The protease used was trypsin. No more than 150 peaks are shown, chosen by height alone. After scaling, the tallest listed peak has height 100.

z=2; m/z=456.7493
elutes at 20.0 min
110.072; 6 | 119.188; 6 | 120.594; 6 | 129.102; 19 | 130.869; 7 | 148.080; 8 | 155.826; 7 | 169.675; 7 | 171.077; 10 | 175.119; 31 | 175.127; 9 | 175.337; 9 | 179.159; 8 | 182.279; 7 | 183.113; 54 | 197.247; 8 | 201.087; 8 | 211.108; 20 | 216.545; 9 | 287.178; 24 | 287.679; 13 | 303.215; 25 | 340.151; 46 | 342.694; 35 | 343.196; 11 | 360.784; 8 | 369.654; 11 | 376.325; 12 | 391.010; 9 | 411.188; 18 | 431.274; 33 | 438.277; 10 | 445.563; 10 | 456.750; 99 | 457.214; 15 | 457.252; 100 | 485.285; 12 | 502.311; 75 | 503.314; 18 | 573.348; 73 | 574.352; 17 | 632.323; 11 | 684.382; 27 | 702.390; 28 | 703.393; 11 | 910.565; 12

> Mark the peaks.
prec 2+ 13C at 457.252, prec 2+ at 456.750, y4 at 502.311, y5 at 573.348, a2 at 183.113, b3 at 340.151, y6-H2O 2+ at 342.694, y3 at 431.274, y1 at 175.119, y6 at 702.390, y6-H2O at 684.382, y2 at 303.215, y5 2+ at 287.178, b2 at 211.108, b4 at 411.188, y4 13C at 503.314, y5 13C at 574.352, y5 2+ 13C at 287.679, y4-NH3 at 485.285, y6 13C at 703.393, y6-H2O 2+ 13C at 343.196, internal EA at 201.087

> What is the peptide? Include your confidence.
(-17.03)-QVEAAQKR
Confidence: 99%

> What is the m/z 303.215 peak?
The ion y2 gives the peak at m/z 303.215; it corresponds to the last 2 residues (KR), charge 1+.